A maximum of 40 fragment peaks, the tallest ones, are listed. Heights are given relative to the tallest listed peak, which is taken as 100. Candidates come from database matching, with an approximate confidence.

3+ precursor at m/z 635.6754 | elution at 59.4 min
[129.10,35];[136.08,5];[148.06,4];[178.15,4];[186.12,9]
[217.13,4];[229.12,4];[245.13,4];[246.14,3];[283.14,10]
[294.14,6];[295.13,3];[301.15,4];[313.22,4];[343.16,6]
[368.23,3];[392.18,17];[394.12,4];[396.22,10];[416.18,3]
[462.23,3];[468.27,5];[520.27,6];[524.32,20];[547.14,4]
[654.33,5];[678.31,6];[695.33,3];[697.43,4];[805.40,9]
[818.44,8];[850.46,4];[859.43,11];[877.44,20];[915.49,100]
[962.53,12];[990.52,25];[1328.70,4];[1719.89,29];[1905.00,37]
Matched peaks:
mz,ion
136.08,Y immonium
148.06,y1
186.12,b2
217.13,int. PF-CO
245.13,int. PF
283.14,b3-H2O
295.13,y2
301.15,b3
313.22,int. KAL
392.18,y3
394.12,int. DDY
396.22,int. LPGQ
416.18,b4
520.27,y4
524.32,int. PGQLK
678.31,b6
818.44,y7
859.43,b8-H2O
877.44,b8
915.49,y8
962.53,a9
990.52,b9
1719.89,y15
1905.00,prec
Top hit: GKDDYVKALPGQLKPFE
Est. probability: 0.99
PTMs: none; Calculated mass: 1904.0044 Da; Explained intensity: 78%; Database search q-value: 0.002; Protein: Glutathione S-transferase P (GSTP1, P09211); Measured neutral mass: 1904.004 Da

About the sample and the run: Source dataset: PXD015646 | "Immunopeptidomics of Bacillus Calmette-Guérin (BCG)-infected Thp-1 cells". Sample details: organism: Homo sapiens infected with Mycobacterium bovis BCG; strain: THP-1; material: macrophage-like cells (PMA-differentiated); treatment: infection with BCG-GFP; extract: HLA class I-bound peptides (W6/32 immunoprecipitation); fraction: pooled odd HPLC fractions. The peptides under study were measured in the absence of a protease digestion step. Acquisition instrument: Orbitrap Fusion Lumos.